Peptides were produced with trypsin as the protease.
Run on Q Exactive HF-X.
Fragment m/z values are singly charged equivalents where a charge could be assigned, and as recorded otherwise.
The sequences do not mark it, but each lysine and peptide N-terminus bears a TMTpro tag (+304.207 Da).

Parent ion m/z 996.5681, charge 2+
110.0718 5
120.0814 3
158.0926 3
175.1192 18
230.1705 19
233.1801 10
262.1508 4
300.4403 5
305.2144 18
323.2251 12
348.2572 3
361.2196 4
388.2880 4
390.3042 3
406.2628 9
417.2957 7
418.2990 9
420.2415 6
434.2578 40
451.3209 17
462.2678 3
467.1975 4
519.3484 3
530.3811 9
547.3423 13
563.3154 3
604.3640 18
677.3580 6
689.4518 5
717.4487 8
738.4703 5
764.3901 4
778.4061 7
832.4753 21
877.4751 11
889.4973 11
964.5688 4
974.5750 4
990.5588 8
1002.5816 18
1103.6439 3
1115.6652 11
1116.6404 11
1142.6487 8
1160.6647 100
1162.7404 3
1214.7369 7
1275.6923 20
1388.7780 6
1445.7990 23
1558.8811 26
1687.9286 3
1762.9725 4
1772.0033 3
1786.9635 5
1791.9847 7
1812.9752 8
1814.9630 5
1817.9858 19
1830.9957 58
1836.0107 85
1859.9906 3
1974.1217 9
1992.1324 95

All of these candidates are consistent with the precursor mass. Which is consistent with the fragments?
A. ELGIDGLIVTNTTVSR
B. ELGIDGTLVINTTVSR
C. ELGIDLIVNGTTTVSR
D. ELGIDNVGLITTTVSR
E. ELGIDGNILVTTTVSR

Option: A; peptide: ELGIDGLIVTNTTVSR. Matches among the b and y ions: 24 for A, 21 for B, 16 for C, 16 for D and 19 for E.

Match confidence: confident, 99%
Annotated peaks: 158.0926 [y1-NH3]; 175.1192 [y1]; 262.1508 [y2]; 305.2144 [cleaved tag]; 361.2196 [y3]; 406.2628 [a1]; 434.2578 [b1]; 462.2678 [y4]; 519.3484 [a2]; 547.3423 [b2]; 563.3154 [y5]; 604.3640 [b3]; 677.3580 [y6]; 689.4518 [a4]; 717.4487 [b4]; 778.4061 [y7]; 832.4753 [b5]; 877.4751 [y8]; 889.4973 [b6]; 990.5588 [y9]; 1002.5816 [b7]; 1103.6439 [y10]; 1115.6652 [b8]; 1142.6487 [y11-H2O]; 1160.6647 [y11]; 1214.7369 [b9]; 1275.6923 [y12]; 1388.7780 [y13]; 1445.7990 [y14]; 1558.8811 [y15]; 1992.1324 [prec]